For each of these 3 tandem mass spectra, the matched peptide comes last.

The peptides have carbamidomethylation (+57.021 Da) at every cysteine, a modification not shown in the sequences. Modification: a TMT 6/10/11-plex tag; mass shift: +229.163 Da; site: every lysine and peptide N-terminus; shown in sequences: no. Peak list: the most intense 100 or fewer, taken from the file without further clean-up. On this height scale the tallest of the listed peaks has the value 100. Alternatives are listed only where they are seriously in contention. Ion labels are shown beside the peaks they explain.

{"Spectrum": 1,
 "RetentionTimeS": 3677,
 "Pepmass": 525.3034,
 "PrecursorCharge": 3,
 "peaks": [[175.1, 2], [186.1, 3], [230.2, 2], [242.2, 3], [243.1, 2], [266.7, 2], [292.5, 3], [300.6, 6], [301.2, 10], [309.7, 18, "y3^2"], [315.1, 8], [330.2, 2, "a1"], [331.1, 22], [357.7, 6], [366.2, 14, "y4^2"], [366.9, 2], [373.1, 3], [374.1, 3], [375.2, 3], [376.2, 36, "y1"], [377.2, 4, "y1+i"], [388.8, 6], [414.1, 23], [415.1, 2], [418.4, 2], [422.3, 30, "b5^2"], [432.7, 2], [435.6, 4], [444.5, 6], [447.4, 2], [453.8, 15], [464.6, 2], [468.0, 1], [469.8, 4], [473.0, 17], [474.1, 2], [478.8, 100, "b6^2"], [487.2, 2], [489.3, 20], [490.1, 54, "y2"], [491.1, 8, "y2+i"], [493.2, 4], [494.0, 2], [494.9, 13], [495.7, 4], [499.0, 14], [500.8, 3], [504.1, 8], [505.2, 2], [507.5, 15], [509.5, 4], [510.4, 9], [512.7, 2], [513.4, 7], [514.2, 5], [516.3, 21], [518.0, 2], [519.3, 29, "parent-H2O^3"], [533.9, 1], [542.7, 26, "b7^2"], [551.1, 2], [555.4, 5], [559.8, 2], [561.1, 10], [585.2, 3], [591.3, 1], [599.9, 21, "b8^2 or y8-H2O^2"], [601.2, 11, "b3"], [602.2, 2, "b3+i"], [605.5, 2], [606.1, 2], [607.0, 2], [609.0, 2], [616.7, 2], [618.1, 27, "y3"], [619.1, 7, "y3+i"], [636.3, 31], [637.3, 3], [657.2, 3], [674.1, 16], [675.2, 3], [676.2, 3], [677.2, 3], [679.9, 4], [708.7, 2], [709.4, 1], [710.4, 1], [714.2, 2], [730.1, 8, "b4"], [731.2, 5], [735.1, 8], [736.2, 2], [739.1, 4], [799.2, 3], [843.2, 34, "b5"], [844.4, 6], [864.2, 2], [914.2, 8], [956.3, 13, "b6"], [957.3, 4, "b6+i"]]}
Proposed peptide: QENELLQNK
ID confidence: almost certain
Competing matches: none in contention
Share of listed intensity explained: 50%
Neutral mass: 1572.888 Da

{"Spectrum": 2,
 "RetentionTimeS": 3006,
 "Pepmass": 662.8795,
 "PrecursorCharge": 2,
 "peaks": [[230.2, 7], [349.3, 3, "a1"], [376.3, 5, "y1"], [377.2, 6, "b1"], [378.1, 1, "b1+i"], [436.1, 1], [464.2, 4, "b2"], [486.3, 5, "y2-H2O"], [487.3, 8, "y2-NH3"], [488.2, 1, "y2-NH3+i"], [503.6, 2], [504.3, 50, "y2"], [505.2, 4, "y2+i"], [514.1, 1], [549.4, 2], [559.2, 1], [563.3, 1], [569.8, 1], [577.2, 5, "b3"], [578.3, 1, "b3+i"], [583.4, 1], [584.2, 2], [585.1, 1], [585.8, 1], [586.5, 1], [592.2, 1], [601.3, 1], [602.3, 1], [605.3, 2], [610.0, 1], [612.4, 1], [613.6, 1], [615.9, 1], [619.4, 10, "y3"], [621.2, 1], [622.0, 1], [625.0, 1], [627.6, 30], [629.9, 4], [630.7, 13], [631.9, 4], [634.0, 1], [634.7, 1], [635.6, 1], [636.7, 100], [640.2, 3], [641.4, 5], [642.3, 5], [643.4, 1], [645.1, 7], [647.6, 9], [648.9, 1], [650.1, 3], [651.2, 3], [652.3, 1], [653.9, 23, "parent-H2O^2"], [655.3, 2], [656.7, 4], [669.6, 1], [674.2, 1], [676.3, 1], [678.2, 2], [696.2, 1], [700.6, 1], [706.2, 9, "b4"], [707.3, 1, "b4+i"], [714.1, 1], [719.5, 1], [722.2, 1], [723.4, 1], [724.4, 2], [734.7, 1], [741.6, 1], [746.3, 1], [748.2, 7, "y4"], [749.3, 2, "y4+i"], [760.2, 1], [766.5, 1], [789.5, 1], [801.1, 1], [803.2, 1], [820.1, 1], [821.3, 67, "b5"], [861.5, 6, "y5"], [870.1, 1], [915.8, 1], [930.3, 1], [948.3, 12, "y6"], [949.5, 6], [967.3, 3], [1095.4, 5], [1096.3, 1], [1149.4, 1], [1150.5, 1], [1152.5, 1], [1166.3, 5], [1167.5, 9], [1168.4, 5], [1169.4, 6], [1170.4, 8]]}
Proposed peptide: FSLEDQK
ID confidence: almost certain
Competing matches: none in contention
Share of listed intensity explained: 43%
Neutral mass: 1323.744 Da

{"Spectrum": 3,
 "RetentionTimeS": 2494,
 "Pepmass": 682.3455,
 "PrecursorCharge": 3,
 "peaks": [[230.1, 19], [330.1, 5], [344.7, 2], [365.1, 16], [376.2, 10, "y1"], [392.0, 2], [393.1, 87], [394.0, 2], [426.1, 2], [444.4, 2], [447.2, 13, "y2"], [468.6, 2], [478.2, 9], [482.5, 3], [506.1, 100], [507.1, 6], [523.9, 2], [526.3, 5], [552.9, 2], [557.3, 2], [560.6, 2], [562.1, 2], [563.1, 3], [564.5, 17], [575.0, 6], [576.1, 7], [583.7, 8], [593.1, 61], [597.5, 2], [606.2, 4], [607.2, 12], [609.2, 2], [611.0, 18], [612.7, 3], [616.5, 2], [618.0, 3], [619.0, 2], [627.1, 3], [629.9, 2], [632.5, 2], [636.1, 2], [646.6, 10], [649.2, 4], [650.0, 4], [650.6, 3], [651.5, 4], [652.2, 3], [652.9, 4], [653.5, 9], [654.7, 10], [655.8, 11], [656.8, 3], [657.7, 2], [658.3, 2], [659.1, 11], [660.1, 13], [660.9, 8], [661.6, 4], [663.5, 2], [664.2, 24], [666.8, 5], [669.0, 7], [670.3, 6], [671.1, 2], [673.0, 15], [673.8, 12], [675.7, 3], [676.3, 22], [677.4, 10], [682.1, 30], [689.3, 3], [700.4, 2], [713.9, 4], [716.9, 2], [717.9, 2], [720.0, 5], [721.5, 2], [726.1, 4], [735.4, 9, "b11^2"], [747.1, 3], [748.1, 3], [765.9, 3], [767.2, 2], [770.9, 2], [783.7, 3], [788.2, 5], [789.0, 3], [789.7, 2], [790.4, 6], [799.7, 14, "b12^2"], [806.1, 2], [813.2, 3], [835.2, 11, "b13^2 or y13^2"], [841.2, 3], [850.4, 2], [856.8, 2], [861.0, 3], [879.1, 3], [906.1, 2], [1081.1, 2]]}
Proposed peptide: FSHSYLSDSDTEAK
ID confidence: almost certain
Competing matches: none in contention
Share of listed intensity explained: 7%
Neutral mass: 2044.015 Da

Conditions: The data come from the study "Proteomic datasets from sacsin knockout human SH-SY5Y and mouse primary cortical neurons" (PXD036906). Sample from Mus musculus. Cleaved with trypsin. Fragmentation by CID. Fragment m/z values are accurate only to about 0.5.